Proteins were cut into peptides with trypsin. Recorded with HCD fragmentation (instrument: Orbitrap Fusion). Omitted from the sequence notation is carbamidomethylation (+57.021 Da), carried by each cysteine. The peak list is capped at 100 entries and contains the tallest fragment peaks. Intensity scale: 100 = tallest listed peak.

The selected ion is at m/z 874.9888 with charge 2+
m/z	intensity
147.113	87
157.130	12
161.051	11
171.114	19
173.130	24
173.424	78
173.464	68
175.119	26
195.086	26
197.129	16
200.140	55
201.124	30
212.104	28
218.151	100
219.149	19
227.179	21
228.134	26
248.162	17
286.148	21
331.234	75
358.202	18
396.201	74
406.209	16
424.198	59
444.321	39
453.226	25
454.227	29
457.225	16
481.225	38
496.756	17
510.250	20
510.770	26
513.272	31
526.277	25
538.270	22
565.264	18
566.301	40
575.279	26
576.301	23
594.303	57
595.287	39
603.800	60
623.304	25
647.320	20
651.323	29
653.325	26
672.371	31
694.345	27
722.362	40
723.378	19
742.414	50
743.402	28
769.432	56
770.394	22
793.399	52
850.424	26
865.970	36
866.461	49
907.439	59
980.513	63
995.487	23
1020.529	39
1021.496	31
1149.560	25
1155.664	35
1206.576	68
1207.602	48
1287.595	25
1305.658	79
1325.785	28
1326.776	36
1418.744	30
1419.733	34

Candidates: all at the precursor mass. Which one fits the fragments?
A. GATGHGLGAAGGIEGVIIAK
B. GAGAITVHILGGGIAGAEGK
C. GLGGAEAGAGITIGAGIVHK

Answer: A
The counts of b and y ions that match are 23 for A, 1 for B and 3 for C.

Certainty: very high, 99%
Assigned peaks:
147.113 y1
218.151 y2
331.234 y3
444.321 y4
1155.664 y13
1325.785 y15
424.198 b5
594.303 b7
651.323 b8
722.362 b9
793.399 b10
850.424 b11
907.439 b12
454.227 b12^2
1020.529 b13
510.770 b13^2
1149.560 b14
575.279 b14^2
1206.576 b15
603.800 b15^2
1305.658 b16
653.325 b16^2
1418.744 b17
200.140 y2-18
201.124 y2-17
212.104 b3-18
396.201 a5
865.970 precursor-18^2
171.114 internal-GL
228.134 internal-GLG